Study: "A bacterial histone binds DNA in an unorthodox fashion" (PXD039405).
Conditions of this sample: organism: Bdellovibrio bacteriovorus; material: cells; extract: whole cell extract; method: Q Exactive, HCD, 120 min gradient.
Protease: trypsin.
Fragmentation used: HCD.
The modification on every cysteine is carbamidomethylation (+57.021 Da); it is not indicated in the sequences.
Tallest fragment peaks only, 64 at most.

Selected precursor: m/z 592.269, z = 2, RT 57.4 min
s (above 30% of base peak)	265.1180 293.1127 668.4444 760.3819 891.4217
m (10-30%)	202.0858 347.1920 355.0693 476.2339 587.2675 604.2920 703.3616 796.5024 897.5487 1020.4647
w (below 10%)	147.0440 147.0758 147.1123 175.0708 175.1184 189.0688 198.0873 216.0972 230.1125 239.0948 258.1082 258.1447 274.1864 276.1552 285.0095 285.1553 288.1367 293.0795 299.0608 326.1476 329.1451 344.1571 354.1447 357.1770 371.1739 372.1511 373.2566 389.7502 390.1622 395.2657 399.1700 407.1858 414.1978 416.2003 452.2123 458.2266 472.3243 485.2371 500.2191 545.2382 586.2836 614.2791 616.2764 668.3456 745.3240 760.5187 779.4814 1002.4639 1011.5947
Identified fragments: y_1 +K at 147.1123, y_2 +E at 276.1552, y_3 +A at 347.1920, y_4 +E at 476.2339, y_5 +Q at 604.2920, y_6 +V at 703.3616, y_7 +G at 760.3819, y_8 +M at 891.4217, y_9 +E at 1020.4647, b_2 +YE at 293.1127, y_2-H2O at 258.1447, y_4-H2O at 458.2266, y_5-H2O at 586.2836, y_5-NH3 at 587.2675, a_2 at 265.1180, int MG at 189.0688, int QE-CO at 230.1125, int QE at 258.1082, int GVQ at 285.1553, int MGV at 288.1367, int QEA at 329.1451, int VQE at 357.1770, int GVQE at 414.1978
Rank 1: YEMGVQEAEK
Certainty: high
Modified residues: none
Chemical formula: C50H78N12O19S
Calculated monoisotopic mass: 1182.5227 Da
Explained intensity: 60%
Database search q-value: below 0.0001
Protein match: peptidylprolyl isomerase (B9G79_00065, A0A1Z3N3N2)
Protein positions: 64-73
Taxon: Bdellovibrio bacteriovorus
Neutral mass: 1182.523 Da